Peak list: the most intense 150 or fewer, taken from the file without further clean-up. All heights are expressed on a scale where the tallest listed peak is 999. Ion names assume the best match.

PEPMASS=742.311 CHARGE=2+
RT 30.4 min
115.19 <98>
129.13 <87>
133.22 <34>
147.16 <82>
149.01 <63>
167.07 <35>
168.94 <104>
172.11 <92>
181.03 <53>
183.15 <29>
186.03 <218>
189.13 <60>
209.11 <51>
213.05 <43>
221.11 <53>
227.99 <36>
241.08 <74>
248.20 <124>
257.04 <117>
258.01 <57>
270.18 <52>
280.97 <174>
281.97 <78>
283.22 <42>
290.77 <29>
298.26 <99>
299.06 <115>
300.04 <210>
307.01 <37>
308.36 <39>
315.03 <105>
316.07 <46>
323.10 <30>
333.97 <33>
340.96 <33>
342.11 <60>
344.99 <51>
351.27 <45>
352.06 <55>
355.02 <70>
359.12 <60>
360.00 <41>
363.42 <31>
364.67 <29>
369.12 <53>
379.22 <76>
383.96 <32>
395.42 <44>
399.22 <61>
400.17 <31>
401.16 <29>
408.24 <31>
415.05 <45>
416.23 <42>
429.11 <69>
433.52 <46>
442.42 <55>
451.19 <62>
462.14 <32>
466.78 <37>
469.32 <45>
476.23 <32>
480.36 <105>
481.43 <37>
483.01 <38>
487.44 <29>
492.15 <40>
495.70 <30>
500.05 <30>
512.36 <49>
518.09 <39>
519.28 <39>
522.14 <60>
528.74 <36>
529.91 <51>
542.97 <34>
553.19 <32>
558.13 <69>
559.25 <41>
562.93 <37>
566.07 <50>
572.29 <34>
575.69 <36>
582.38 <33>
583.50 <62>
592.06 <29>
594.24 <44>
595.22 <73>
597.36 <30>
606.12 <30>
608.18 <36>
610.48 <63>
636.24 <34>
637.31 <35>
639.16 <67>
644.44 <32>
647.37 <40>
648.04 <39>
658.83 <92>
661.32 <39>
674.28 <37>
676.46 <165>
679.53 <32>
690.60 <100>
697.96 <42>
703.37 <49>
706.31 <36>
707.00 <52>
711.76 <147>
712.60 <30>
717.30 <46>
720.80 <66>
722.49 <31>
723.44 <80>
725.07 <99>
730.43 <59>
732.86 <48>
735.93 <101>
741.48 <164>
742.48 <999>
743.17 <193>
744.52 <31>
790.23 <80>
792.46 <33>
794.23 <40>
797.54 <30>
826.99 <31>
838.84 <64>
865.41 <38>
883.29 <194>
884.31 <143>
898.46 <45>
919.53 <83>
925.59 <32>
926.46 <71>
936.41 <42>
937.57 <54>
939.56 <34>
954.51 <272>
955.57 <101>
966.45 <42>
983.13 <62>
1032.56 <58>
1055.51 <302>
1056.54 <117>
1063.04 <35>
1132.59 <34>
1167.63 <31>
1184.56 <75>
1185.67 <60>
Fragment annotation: 147.16 (y1+); 248.20 (y2+); 379.22 (y3+); 480.36 (y4+); 595.22 (y5+); 723.44 (y6+); 883.29 (y7+); 954.51 (y8+); 1055.51 (y9+); 1184.56 (y10+); 115.19 (b1+); 172.11 (b2+); 300.04 (b3+); 429.11 (b4+); 129.13 (y1-H2O+); 283.22 (b3-NH3+); 481.43 (y4+ M+1); 955.57 (y8+ M+1); 1056.54 (y9+ M+1); 1185.67 (y10+ M+1)
Candidate peptides:
1. [Carbamyl]-AGQETAC[Carbamidomethyl]QDTMTK: fairly high, 85%
Mods: carbamylation on the N-terminus and carbamidomethylation on C7 | Intensity explained: 22% | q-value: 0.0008 | Order taken from the database: none

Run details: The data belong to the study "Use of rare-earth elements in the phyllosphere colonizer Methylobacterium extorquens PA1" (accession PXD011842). Source species: Methylorubrum extorquens PA1. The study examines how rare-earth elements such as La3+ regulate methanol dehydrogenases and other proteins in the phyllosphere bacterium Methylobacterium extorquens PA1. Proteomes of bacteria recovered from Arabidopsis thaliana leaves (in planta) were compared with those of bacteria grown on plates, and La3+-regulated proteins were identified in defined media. Experimental condition: strain: PA1; material: bacterial cells; setting: in planta (Arabidopsis thaliana phyllosphere). Enzymatic digestion was performed using trypsin. Instrument: Orbitrap Fusion; fragmentation: HCD. The fragment scans are low resolution (about ±0.5 m/z).